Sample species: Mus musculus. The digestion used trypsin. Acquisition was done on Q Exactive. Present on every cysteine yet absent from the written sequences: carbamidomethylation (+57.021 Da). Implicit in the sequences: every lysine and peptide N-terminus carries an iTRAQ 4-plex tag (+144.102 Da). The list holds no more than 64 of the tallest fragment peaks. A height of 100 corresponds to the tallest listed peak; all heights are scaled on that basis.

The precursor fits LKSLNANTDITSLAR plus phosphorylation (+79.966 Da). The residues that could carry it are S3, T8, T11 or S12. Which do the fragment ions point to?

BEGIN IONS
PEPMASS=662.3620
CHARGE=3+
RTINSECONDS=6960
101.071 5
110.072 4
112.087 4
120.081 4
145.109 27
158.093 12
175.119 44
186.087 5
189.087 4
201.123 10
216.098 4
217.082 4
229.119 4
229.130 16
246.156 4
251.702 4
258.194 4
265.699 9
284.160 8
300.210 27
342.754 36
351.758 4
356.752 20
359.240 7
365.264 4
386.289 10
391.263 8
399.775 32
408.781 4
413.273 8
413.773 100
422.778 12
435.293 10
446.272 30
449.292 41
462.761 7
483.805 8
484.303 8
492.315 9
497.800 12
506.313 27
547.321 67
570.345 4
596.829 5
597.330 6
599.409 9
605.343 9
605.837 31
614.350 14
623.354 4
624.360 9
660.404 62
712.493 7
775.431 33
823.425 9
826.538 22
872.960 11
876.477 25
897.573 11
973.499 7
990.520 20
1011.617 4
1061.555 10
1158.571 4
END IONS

The location is S3: LKS(ph)LNANTDITSLAR. Placement on S3 fits y8 at 876.477, y9 at 990.520 and y10 at 1061.555; placement on T8 does not. Agreement with y5 at 547.321, y6 at 660.404 and y7 at 775.431 is found for S3 but not for T11. y5 at 547.321, y6 at 660.404 and y7 at 775.431 will fit S3 but will not fit S12.

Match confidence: almost certain
Matched peaks:
* 112.087 = immonium R-NH3
* 145.109 = intact tag
* 158.093 = y1-NH3
* 175.119 = y1
* 186.087 = int. NA
* 189.087 = int. TS
* 201.123 = int. SL
* 216.098 = int. NT
* 217.082 = int. TD
* 229.119 = int. DI
* 229.130 = y2-NH3
* 246.156 = y2
* 258.194 = b1
* 265.699 = b2(2+)
* 300.210 = b3-H3PO4(2+)
* 356.752 = b4-H3PO4(2+)
* 359.240 = y3
* 413.773 = b5-H3PO4(2+)
* 446.272 = y4
* 449.292 = b6-H3PO4(2+)
* 462.761 = b5(2+)
* 506.313 = b7-H3PO4(2+)
* 547.321 = y5
* 599.409 = b3-H3PO4
* 614.350 = b9-H3PO4(2+)
* 660.404 = y6
* 712.493 = b4-H3PO4
* 775.431 = y7
* 826.538 = b5-H3PO4
* 876.477 = y8
* 897.573 = b6-H3PO4
* 973.499 = y9-NH3
* 990.520 = y9
* 1011.617 = b7-H3PO4
* 1061.555 = y10
* 1158.571 = y11-NH3